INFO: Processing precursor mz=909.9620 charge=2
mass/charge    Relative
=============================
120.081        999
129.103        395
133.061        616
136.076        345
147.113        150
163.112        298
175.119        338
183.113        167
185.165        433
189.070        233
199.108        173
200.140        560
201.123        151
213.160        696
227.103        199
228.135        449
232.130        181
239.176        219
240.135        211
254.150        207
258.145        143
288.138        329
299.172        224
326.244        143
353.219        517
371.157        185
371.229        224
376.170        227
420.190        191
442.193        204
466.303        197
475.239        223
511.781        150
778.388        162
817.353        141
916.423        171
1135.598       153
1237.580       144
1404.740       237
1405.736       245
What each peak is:
133.061: y1 +N
232.130: y2 +V
420.190: y4 +MG
213.160: b2 +VI
326.244: b3 +I
466.303: b5-H2O
185.165: a2
288.138: int(VMG)
371.157: int(PSAD)
376.170: int(PMF)
442.193: int(PSADA)
475.239: int(PMFV)
120.081: Imm-F
Putative peptide: VIISAPSADAPMFVMGVN [fairly high]
Mass error: +2.1 ppm
Cleavages seen: 5 of 17
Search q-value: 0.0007
Source protein: Glyceraldehyde-3-phosphate dehydrogenase (GAPDH, P04406)
Species: Homo sapiens
Precursor neutral mass: 1817.909 Da
Termini: one end was not made by the enzyme

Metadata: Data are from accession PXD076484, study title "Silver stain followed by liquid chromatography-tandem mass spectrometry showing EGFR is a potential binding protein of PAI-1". Sample from Homo sapiens. Sample conditions: strain: Panc-1; material: pancreatic ductal adenocarcinoma cells; treatment: pull-down with bait Flag-PAI-1; extract: anti-Flag immunoprecipitate. The peptides result from digestion with trypsin. Measured on Q Exactive Plus (HCD).